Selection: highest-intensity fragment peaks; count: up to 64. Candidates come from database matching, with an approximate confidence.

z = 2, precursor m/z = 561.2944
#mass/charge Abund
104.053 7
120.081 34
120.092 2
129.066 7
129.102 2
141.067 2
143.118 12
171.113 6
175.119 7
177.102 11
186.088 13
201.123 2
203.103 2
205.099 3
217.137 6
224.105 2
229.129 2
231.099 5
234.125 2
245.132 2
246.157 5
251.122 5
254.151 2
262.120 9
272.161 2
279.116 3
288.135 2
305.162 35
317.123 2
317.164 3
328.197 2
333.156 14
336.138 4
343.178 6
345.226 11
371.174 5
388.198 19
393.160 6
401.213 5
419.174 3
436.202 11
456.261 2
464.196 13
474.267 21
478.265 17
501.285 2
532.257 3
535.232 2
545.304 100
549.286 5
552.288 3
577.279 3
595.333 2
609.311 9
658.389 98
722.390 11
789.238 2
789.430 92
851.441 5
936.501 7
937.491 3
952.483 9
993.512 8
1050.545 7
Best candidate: AGGFMIAEVAR 99%
Modifications: none
Chemical formula: C49H80N14O14S
Precursor error: +3.9 ppm
Explained intensity: 81%
Backbone bonds with an ion: 10 of 10
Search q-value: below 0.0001
Protein: Cellulase (Celly_0304, F0RHN0)
Taxon: Cellulophaga lytica
Order not shown by the fragments: none
Explained peaks: 175.12 -> y1+, 246.16 -> y2+, 345.23 -> y3+, 474.27 -> y4+, 545.30 -> y5+, 658.39 -> y6+, 789.43 -> y7+, 936.50 -> y8+, 993.51 -> y9+, 1050.55 -> y10+, 129.07 -> b2+, 186.09 -> b3+, 333.16 -> b4+, 464.20 -> b5+, 577.28 -> b6+, 229.13 -> y2-NH3+, 328.20 -> y3-NH3+, 456.26 -> y4-H2O+, 305.16 -> a4+, 436.20 -> a5+, 549.29 -> a6+, 552.29 -> parent-H2O++, 143.12 -> internal VA-CO, 171.11 -> internal VA, 177.10 -> internal GF-CO, 205.10 -> internal GF, 217.14 -> internal MI-CO, 245.13 -> internal MI, 251.12 -> internal FM-CO, 262.12 -> internal GGF, 279.12 -> internal FM, 336.14 -> internal GFM, 393.16 -> internal GGFM, 104.05 -> immonium M, 120.08 -> immonium F

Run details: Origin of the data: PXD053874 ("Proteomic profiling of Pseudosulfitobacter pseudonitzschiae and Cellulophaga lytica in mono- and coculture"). Organisms in this study: Cellulophaga lytica and Pseudosulfitobacter pseudonitzschiae. Sample details: material: cells from agar colonies; medium: RMAR agar (1.2% agar). Peptides were produced with trypsin as the protease. The measurements used Orbitrap Exploris 480 as the mass spectrometer and HCD for fragmentation.